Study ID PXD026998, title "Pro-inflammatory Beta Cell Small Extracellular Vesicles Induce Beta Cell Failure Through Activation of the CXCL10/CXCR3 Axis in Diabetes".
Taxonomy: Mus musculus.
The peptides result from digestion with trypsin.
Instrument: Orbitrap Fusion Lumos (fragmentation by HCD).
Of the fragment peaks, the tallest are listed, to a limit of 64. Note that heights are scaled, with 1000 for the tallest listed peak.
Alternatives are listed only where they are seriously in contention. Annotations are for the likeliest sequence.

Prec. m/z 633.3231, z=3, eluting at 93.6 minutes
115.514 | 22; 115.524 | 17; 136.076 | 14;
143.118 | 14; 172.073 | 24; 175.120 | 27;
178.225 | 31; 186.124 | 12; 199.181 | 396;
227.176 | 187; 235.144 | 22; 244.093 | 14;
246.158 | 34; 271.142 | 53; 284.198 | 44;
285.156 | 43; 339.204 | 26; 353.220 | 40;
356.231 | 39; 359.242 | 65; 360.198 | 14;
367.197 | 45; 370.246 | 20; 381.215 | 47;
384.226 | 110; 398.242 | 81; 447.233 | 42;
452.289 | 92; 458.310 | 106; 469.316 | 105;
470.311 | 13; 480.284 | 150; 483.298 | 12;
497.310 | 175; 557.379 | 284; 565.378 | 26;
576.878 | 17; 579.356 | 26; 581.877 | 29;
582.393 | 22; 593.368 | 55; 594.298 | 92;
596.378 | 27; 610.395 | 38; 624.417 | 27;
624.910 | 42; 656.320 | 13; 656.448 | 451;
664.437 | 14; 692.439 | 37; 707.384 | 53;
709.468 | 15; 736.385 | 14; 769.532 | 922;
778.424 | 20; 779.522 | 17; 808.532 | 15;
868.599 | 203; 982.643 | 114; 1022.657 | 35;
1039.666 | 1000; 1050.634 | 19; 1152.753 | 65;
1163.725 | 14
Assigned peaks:
| m/z | ion |
|---|---|
| 136.076 | imm Y |
| 175.120 | y1 |
| 235.144 | a2 |
| 360.198 | y3 |
| 447.233 | y4 |
| 594.298 | y5 |
| 707.384 | y6 |
| 778.424 | y7 |
Best match: VYWTDVINEAIFSANR [0.90]
Modifications: none
Formula: C87H128N22O26
Explained intensity: 5%
Bonds covered: 6 of 15
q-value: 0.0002
Protein: Low-density lipoprotein receptor (Ldlr, P35951)
Residues: 618-633
Observed mass: 1896.947 Da
Further peaks fit a co-eluting peptide: LLGNVLVVVLAR, 2+, precursor 633.42. Ions: b2 227.176, y2 246.158, b3 284.198, y3 359.242, b4 398.242, y4 458.310, b5 497.310, y5 557.379, b6 610.395, y6 656.448, y7 769.532, b8 808.532, y8 868.599, y9 982.643, y10 1039.666, y11 1152.753